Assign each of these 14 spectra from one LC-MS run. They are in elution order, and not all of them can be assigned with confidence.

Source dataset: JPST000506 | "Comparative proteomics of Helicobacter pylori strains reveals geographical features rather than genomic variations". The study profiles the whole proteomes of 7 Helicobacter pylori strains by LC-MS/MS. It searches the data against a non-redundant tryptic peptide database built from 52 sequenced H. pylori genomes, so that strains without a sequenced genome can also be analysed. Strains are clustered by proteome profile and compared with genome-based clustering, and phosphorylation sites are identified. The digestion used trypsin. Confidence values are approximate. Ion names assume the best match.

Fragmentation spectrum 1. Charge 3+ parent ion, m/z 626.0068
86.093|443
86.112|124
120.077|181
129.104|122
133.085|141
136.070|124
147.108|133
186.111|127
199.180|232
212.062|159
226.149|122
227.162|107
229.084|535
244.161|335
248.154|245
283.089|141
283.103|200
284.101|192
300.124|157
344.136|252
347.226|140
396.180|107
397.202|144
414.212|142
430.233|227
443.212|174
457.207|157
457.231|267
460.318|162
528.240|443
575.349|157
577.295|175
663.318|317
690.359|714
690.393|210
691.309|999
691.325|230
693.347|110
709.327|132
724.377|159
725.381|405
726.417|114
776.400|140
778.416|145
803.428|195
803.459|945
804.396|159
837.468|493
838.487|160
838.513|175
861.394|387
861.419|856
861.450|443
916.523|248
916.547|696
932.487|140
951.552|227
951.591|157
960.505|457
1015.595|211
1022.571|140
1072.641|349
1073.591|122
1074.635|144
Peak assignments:
347.226: y3
443.212: int. DDLV
457.207: b3
457.231: int. LIDD
460.318: y4
575.349: y5
663.318: a5
690.359: y6
691.309: b5
776.400: a6
803.459: y7
804.396: b6
861.419: b7
916.523: y8
932.487: a8
960.505: b8
1015.595: y9
1072.641: y10
1073.591: b9
Proposed peptide: (cam)-RNEAYIGVLIDDLVTK (prob. 55%) or RNE(cam)AYIGVLIDDLVTK (prob. 10%)
These differ only in where the modification sits.

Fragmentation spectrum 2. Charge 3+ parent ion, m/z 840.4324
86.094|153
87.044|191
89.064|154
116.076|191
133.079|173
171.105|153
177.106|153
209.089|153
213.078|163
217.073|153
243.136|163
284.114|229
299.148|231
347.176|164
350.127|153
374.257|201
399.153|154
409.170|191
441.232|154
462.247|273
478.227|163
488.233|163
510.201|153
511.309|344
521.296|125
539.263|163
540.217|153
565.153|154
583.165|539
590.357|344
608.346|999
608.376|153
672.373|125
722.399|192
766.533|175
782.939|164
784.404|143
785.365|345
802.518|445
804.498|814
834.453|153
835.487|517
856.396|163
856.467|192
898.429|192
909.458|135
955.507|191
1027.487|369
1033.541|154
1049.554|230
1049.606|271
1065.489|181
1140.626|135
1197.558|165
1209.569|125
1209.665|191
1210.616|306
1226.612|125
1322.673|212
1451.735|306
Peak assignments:
86.094: Imm-L/I
462.247: int. LNPH
511.309: y4
608.346: y5
722.399: y6
835.487: y7
1033.541: y18++
1049.554: y9
1322.673: y11
1451.735: y12
Proposed peptide: IGPNASVSEVLELC(cam)DVLNPHNLK with an M+1 precursor (prob. 30%) or IGPNASVSEVLELC(cam)DVLNPHNIK with an M+1 precursor (prob. 30%) or IGPN(deam)ASVSEVLELC(cam)DVLNPHNLK (prob. 25%)

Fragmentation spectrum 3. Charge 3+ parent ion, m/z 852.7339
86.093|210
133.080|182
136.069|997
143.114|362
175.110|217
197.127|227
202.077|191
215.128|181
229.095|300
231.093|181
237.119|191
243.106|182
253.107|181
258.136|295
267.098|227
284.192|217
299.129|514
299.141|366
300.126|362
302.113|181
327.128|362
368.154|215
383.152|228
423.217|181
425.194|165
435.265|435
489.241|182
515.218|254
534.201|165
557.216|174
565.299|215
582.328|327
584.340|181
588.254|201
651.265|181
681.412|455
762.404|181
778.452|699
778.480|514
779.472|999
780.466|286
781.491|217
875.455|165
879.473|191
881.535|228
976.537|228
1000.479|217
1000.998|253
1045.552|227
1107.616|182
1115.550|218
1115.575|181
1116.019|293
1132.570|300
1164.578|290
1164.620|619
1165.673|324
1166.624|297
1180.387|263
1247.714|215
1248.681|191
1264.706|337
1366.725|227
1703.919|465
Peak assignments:
299.141: a2
327.128: b2
435.265: y3
557.216: b4
565.299: y4-NH3
582.328: y4
681.412: y5
778.452: y6
976.537: y8-NH3
1000.479: y17++
1107.616: y9
1115.550: y19++
1164.620: y10
Proposed peptide: YYTEEGNWDLVGNNTPVFFIR, carrying a sodium ion in place of a proton (+21.982 Da) at an undetermined site (prob. 40%)

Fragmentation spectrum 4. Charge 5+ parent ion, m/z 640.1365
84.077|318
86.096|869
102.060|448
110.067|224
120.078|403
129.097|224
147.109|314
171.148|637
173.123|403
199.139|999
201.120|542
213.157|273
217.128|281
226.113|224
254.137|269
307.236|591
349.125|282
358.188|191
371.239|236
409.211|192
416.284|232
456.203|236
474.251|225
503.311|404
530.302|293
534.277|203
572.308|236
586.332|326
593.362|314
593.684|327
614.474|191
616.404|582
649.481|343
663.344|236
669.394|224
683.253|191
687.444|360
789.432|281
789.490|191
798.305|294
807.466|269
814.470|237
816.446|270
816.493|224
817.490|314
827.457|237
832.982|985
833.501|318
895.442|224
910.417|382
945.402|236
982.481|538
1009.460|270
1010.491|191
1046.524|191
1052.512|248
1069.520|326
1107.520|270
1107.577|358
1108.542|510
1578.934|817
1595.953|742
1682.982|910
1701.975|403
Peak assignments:
86.096: Imm-L/I
120.078: Imm-F
171.148: a2
416.284: y4
503.311: y5
616.404: y6
687.444: y7
816.493: y8
817.490: y8 iso1
Proposed peptide: VVVISVDEHDNIFVDDKPMNLEALSAVVK with an M+1 precursor (prob. 45%) or VVVISVDEHDN(deam)IFVDDKPMNLEALSAVVK (prob. 5%) or VVVISVDEHDNIFVDDKPMN(deam)LEALSAVVK (prob. 5%)
A deamidated peptide is hard to tell from a heavier isotope of the unmodified one.

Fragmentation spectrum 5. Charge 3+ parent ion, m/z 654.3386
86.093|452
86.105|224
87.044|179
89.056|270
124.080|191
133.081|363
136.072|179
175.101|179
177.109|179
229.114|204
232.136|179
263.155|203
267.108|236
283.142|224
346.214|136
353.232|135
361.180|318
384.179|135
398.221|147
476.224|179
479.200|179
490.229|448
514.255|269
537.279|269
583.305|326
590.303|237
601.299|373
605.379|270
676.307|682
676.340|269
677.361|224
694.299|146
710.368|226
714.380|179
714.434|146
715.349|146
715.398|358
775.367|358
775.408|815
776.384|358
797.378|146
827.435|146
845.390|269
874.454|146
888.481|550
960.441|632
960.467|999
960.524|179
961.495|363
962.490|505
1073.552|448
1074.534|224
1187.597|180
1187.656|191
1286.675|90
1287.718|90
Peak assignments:
361.180: y3
490.229: y4
537.279: b9++
583.305: b5-H2O
601.299: b5
676.340: y6
714.380: b6
775.408: y7
827.435: b7-H2O
874.454: y16++
888.481: y8
960.467: b8
1073.552: b9
Proposed peptide: (cam)-RVNSSLMDLLVSVEEGR (prob. 60%)

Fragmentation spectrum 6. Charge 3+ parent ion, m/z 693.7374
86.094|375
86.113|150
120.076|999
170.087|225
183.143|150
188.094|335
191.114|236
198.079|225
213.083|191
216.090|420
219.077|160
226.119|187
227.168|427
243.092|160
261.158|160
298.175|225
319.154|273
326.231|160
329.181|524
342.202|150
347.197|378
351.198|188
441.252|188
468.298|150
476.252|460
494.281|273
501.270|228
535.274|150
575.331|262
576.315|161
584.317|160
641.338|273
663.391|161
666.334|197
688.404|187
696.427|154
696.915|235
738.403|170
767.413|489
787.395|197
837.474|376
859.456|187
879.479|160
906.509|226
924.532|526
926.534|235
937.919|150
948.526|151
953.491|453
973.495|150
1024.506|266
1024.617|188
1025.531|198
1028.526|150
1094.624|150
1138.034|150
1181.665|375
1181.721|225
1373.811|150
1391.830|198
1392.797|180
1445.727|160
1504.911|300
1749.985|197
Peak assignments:
86.094: Imm-L/I
298.175: int. PLS
329.181: b3
468.298: y4
476.252: b4
688.404: b6
906.509: y9-H2O
924.532: y9
1094.624: y11
1181.665: y12
1373.811: y14-H2O
1504.911: y15
Proposed peptide: (cam)-SALFVLPLSAVSALNAHALK (prob. 35%)

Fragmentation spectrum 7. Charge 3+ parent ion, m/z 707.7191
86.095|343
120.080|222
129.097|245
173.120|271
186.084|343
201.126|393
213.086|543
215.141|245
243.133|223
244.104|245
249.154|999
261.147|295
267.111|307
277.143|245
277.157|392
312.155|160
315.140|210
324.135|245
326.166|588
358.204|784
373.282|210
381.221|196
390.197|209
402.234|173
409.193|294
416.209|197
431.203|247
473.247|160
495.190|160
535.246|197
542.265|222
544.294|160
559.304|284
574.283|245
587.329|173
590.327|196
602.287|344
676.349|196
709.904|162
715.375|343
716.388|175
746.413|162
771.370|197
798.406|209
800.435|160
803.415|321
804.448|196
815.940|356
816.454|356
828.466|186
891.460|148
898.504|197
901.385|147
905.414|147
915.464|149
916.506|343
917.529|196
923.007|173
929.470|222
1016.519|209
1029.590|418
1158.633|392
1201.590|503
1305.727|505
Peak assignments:
86.095: Imm-L/I
120.080: Imm-F
277.157: b2
358.204: y3
709.904: y12++
716.388: y6
803.415: y7
815.940: y14++
816.454: b7
898.504: y8-H2O
916.506: y8
923.007: y16++
1029.590: y9
1158.633: y10
1305.727: y11
Proposed peptide: YILTPDIFEILSETKPGK(cam) (prob. 55%) or YILTPDIFEILSETK(cam)PGK (prob. 5%)
These differ only in where the modification sits.

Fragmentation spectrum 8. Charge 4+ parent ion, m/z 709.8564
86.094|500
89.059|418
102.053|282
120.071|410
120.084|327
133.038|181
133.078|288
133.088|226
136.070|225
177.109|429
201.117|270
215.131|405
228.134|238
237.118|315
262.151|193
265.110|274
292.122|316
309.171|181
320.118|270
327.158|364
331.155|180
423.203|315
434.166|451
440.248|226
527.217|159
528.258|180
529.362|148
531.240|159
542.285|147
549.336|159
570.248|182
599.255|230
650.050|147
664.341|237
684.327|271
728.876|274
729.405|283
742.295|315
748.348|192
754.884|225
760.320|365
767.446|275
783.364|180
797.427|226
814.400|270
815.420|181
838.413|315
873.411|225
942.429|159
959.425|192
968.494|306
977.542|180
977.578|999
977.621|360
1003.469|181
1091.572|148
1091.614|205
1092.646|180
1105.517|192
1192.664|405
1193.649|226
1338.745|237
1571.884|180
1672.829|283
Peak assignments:
86.094: Imm-L/I
120.084: Imm-F
292.122: a2
320.118: b2
434.166: b3
440.248: int. PTQL
742.295: b6-H2O
760.320: b6
767.446: y6
873.411: b7
942.429: b8-H2O
977.578: y8
1091.614: y9
1192.664: y10
Proposed peptide: (cam)-DFNPTQLSC(cam)FITYTNPITHQIIR (prob. 30%) or D(cam)FNPTQLSC(cam)FITYTNPITHQIIR (prob. 10%)
These differ only in where the modification sits.

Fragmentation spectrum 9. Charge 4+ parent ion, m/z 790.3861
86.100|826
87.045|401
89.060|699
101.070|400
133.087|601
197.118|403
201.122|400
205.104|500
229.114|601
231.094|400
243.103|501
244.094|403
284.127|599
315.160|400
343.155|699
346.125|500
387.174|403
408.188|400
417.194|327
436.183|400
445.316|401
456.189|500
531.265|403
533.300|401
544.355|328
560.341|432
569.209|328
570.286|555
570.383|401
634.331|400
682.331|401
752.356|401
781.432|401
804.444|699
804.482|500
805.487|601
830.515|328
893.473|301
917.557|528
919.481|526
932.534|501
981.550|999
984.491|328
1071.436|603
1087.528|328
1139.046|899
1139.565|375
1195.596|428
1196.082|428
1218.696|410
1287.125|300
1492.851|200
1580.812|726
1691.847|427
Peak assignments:
101.070: Imm-Q
201.122: a2
229.114: b2
343.155: b3
445.316: y3
560.341: y4
570.286: b5
752.356: b7-NH3
932.534: y7
1139.046: y19++
1195.596: y20++
Proposed peptide: IDNLNQALSEAEAC(cam)HFGNLEQMIDK(cam)LK (prob. 25%) or IDNLNQALSEAEAC(cam)HFGNLEQMIDKLK(cam) (prob. 10%)
These differ only in where the modification sits.

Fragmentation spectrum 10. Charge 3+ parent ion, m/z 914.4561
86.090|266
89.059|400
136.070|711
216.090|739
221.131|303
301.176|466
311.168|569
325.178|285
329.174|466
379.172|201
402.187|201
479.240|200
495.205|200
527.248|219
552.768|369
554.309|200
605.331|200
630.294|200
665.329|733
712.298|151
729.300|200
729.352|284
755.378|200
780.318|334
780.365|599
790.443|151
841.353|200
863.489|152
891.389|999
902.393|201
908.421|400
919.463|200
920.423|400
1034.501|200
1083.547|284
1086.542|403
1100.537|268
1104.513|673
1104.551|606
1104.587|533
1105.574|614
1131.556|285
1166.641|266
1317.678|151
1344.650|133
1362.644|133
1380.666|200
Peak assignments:
311.168: b3-H2O
552.768: y10++
605.331: b5
665.329: y6
780.365: y7
891.389: y8-NH3
908.421: y8
1086.542: y10-H2O
1104.551: y10
1344.650: b11-NH3
1362.644: y12-H2O
1380.666: y12
Proposed peptide: NTLIYPYSFYVYLPVQN(deam)GENFAK (prob. 90%)
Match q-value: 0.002
Residues whose order the peaks leave open: N1-Y5, P6-V11, Y12-L13, P14-V15, G18-K23

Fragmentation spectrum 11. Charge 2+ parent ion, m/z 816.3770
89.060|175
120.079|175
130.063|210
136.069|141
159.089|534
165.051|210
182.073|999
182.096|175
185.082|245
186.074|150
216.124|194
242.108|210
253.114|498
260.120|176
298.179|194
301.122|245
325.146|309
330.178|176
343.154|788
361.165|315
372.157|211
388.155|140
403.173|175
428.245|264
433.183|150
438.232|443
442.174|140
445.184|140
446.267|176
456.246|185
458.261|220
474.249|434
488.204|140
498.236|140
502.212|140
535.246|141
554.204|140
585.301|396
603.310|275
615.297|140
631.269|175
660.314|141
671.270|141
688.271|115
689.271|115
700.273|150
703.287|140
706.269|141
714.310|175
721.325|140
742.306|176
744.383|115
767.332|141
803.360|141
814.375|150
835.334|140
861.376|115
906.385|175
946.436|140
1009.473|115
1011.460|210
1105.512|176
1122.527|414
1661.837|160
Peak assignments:
120.079: Imm-F
159.089: Imm-W
242.108: b3-H2O
253.114: y2
260.120: b3
343.154: b4-H2O
361.165: b4
388.155: int. GSGW
474.249: b5
603.310: b6-H2O
Proposed peptide: SATTLFGSGWNWAAY (prob. 90%)
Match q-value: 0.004
Residues whose order the peaks leave open: S1-T3, F6-A13, A14-Y15

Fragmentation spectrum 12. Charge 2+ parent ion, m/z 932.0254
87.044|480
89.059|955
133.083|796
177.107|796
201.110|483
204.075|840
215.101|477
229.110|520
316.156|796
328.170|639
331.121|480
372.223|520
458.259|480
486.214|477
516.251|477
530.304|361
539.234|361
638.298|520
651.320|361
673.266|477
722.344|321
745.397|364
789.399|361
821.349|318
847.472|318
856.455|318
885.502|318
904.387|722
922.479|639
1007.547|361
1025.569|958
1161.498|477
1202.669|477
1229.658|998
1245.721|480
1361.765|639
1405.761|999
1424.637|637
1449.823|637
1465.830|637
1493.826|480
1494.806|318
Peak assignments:
1361.765: b11
1405.761: y11
Proposed peptide: KIQSFLEHKHLPQEK with an M+1 precursor (prob. 45%)

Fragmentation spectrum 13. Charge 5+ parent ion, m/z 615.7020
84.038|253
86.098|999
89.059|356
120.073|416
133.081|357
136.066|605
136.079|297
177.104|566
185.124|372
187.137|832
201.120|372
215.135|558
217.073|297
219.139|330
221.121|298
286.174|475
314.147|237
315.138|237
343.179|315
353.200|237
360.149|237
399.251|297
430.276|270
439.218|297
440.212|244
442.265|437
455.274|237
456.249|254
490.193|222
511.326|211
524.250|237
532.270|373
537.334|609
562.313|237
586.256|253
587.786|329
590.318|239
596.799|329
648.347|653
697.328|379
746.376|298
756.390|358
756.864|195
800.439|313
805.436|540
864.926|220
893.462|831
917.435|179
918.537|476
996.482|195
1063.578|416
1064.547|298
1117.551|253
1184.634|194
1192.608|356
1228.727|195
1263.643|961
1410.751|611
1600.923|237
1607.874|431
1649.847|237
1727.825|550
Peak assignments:
86.098: Imm-L/I
215.135: b2
286.174: b3
439.218: y3
537.334: b6-H2O
596.799: y9++
746.376: y5
756.390: y12++
893.462: y6
996.482: y16++
1063.578: y8
1184.634: b12
1192.608: y9
1263.643: y10
1727.825: y14
Proposed peptide: TIALVGLGDQDTYSETFAEGIFH(cam)IYEK (prob. 35%)

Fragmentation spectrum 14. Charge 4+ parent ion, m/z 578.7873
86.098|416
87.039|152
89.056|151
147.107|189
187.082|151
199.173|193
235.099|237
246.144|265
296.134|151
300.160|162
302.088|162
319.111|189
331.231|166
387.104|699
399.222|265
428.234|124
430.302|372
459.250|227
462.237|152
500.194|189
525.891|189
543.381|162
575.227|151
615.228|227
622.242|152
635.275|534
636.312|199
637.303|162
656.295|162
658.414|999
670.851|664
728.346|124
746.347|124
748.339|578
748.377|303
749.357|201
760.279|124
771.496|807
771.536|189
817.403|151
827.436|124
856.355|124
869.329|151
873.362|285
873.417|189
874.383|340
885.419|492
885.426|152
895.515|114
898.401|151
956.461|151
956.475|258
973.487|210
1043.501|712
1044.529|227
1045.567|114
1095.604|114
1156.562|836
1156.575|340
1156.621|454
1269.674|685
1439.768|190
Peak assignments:
86.098: Imm-L/I
636.312: y5
1043.501: b8
1156.575: y9
1269.674: b10
Proposed peptide: EYAQYKPYIIPYFTKEC(cam)V (prob. 40%)